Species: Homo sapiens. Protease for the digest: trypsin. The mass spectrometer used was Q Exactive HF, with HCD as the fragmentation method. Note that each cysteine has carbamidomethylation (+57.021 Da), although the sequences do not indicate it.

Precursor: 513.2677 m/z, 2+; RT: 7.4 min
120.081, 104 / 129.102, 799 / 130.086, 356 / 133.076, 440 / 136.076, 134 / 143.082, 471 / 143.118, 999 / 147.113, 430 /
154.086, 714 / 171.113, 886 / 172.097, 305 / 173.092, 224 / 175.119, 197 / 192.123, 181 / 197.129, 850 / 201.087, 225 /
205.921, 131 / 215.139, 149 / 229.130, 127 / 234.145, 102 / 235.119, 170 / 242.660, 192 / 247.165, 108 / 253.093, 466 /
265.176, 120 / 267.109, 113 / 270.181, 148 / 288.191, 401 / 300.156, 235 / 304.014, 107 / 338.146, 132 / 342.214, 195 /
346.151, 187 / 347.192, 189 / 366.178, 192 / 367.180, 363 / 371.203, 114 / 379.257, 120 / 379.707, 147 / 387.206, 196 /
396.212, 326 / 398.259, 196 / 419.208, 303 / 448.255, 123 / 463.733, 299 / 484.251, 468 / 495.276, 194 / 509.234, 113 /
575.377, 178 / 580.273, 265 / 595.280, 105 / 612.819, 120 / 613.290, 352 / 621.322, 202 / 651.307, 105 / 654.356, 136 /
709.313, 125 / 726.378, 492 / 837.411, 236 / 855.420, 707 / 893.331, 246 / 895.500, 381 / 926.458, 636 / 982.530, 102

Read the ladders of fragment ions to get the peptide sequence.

The precursor appears at m/z 513.2677 with charge 2+; its neutral mass is 1024.521 Da.

Reading from the C-terminal end, the y series starts at water plus a proton (19.018):
y1 147.113: +128.095 = K
y3 347.192: +200.079 = perhaps A + E (order unknown)
y4 484.251: +137.059 = H
y5 613.290: +129.039 = E
y6 726.378: +113.088 = L/I
y7 855.420: +129.042 = E
y8 926.458: +71.038 = A
Gap from the last y ion to MH+: 99.07 = V

b series from the N-terminal end, starting value H+ (1.007):
b2 171.113: +170.106 = perhaps A + V, or G + L/I (order unknown)
b3 300.156: +129.043 = E

Sequence with mass gaps: VAELEH<200.079>K. L stands for leucine or isoleucine, which have the same mass.

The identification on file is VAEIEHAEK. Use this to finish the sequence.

AE accounts for the 200.079 gap (calc. 200.080).
Calculated mass 1024.519 Da; observed 1024.521 Da.

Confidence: very strong
Annotation:
a2	143.118
b2	171.113
y1-H2O	129.102
y7	855.420
y8	926.458
y6	726.378
y4	484.251
y1	147.113
y1-NH3	130.086
y5	613.290
y7-H2O²⁺	419.208
y8²⁺	463.733
y7-H2O	837.411
b3	300.156
y3	347.192
internal EHA	338.146
internal EIEH	509.234
y5-H2O	595.280